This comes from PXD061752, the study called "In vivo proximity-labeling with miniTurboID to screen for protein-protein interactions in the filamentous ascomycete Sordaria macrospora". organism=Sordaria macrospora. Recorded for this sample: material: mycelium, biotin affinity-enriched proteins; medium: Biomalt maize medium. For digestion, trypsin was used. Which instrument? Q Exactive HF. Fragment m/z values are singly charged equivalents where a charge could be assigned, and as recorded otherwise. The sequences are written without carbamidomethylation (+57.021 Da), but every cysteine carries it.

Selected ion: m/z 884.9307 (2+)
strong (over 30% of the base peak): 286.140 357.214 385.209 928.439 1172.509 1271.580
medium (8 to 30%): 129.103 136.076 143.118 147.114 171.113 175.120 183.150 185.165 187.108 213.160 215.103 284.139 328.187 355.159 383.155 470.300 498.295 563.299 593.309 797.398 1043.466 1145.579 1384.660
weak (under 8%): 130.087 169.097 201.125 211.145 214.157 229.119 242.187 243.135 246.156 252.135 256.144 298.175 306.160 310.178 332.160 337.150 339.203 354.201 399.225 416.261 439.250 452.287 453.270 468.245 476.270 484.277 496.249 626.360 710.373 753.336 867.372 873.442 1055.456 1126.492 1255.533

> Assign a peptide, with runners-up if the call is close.
GLDVIVEDMSFSGLMR
Match confidence: very strong, 99%

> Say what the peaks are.
143.118: a2+, 171.113: b2+, 175.120: y1+, 185.165: int VI-CO, 187.108: int DV-CO, 201.125: int LD-CO, 213.160: int VI, 215.103: int DV, 229.119: int LD, 286.140: b3+, 306.160: y2+, 328.187: int LDV, 357.214: a4+, 385.209: b4+, 470.300: a5+, 476.270: y4+, 498.295: b5+, 563.299: y5+, 710.373: y6+, 797.398: y7+, 928.439: y8+, 1043.466: y9+, 1172.509: y10+, 1271.580: y11+, 1384.660: y12+

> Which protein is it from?
Tricalbin (SMACR_02980, A0A8S8ZX74), residues 329 to 344.

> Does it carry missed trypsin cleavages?
No, none.

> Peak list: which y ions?
y1, y2, y4, y5, y6, y7, y8, y9, y10, y11 and y12.